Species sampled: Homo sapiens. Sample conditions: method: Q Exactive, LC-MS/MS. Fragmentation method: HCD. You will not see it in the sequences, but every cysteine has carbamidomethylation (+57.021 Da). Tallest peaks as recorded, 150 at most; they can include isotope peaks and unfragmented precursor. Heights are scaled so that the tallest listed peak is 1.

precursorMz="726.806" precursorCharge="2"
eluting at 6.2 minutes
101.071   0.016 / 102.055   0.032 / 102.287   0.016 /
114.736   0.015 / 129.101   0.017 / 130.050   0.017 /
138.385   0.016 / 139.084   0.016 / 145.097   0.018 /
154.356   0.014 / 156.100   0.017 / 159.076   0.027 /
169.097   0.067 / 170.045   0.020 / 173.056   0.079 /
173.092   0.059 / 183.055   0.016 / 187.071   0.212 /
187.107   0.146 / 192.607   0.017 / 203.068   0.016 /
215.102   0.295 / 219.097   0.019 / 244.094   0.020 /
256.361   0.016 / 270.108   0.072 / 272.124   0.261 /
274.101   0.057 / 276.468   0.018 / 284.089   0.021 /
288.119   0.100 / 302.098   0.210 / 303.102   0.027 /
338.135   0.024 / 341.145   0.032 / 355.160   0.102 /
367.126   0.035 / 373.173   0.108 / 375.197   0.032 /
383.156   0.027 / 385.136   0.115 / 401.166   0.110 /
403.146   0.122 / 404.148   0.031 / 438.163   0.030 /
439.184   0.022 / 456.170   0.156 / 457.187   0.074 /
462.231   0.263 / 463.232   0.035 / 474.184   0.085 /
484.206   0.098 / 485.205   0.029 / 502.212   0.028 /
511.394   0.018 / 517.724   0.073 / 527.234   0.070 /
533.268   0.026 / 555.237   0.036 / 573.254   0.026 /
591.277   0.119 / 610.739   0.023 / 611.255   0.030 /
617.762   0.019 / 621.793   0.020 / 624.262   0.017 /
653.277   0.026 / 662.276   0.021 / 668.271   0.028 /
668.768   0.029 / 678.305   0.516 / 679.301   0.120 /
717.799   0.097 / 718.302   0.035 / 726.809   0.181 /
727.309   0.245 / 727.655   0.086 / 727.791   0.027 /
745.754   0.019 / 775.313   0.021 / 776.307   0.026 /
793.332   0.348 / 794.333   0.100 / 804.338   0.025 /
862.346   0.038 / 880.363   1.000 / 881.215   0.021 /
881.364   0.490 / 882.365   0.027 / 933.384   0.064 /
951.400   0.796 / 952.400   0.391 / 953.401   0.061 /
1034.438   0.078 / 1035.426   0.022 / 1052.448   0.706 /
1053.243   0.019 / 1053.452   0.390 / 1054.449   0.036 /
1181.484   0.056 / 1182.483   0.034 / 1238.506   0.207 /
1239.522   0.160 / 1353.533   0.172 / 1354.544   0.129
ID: VDGETASDSESRAE 0.99
Formula: C55H89N17O29; Calculated monoisotopic mass: 1451.6012 Da; From protein: Phosphatidate cytidylyltransferase 2 (CDS2, O95674); Protein positions: 27-40; Protein's organism: Homo sapiens; Order taken from the database: none
Explained peaks: 880.363: y8 | 951.400: y9 | 1052.448: y10 | 678.305: y6 | 881.364: y8 13C | 952.400: y9 13C | 1053.452: y10 13C | 793.332: y7 | 215.102: b2 | 462.231: y4 | 272.124: b3 | 727.309: precursor++ 13C | 187.071: int GE | 302.098: int DGE | 1238.506: y12 | 726.809: precursor++ | 1353.533: y13 | 187.107: a2 | 1354.544: y13 13C | 403.146: int DGET | 591.277: y5 | 401.166: b4 | 373.173: a4 | 288.119: int GET | 794.333: y7 13C | 484.206: b5-H2O | 717.799: precursor-H2O++ | 173.056: int DG | 1034.438: y10-H2O | 517.724: y10-H2O++ | 270.108: int GET-H2O | 933.384: y9-H2O | 953.401: y9 13C2 | 173.092: int TA | 274.101: int ASD | 1181.484: y11 | 862.346: b9 | 555.237: b6-H2O | 1054.449: y10 13C2 | 718.302: precursor-H2O++ 13C | 463.232: y4 13C | 1182.483: y11 13C | 102.055: immonium E | 375.197: y3 | 404.148: int DGET 13C | 611.255: y12-NH3++ | 485.205: b5-H2O 13C | 668.768: y13-NH3++ | 668.271: y13-H2O++ | 502.212: b5 | 383.156: b4-H2O | 159.076: int AS | 303.102: int DGE 13C | 882.365: y8 13C2 | 573.254: b6 | 776.307: y7-NH3 | 653.277: b13++ | 1035.426: y10-NH3 | 284.089: int DGE-H2O | 775.313: b8 | 617.762: b12++ | 219.097: y2 | 145.097: int TA-CO | 130.050: y1-H2O